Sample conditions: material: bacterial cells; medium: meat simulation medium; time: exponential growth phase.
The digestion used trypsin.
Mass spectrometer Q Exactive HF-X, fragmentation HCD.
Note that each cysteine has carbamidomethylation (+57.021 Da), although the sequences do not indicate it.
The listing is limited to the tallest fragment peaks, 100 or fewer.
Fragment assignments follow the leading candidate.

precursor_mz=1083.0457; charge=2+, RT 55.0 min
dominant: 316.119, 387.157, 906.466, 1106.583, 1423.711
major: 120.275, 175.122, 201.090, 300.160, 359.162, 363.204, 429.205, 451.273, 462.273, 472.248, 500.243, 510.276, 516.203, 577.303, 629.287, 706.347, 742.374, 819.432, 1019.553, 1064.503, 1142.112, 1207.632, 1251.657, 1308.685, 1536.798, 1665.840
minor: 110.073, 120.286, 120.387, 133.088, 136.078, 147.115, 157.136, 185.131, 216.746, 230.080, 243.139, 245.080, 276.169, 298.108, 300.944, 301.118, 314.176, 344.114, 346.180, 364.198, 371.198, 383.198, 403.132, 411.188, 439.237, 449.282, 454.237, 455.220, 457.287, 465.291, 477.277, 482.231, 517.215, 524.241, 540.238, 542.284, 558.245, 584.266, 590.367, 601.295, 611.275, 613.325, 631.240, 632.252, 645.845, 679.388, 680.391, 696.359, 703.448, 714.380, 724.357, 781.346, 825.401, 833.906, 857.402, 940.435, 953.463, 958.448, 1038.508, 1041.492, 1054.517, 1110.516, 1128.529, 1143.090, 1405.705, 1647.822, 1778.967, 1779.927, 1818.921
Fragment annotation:
387.157 b4+
906.466 y8+
1423.711 y13+
1106.583 y10+
316.119 b3+
1665.840 y15+
1308.685 y12+
1536.798 y14+
500.243 b5+
629.287 b6+
363.204 y3+
1207.632 y11+
706.347 y6+
1019.553 y9+
472.248 a5+
462.273 y4+
577.303 y5+
175.122 y1+
819.432 y7+
429.205 EDAI internal
201.090 b2+
742.374 b7+
359.162 a4+
300.160 DAI internal
611.275 b6-H2O+
857.402 b8+
314.176 AIE internal
243.139 IE internal
1038.508 y19-H2O++
645.845 y12-H2O++
1405.705 y13-H2O+
601.295 a6+
185.131 AI internal
1647.822 y15-H2O+
958.448 b9+
1041.492 b10-H2O+
276.169 y2+
714.380 a7+
346.180 y3-NH3+
724.357 b7-H2O+
482.231 b5-H2O+
298.108 b3-H2O+
940.435 b9-H2O+
245.080 ED internal
157.136 AI-CO internal
1128.529 b11-H2O+
What it could be:
* AEDAIELDTTSLSIEDVSTR, probability 99%
Modifications: none; Molecular formula: C89H149N23O39; Calculated monoisotopic mass: 2164.0383 Da; Explained intensity: 69%; Bond coverage: 18 of 19; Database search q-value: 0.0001; Protein: Cytidylate kinase (cmk, A0A1D2LVR7); Position in protein: 197-216; Protein's organism: Brochothrix thermosphacta; Order not shown by the fragments: A1-E2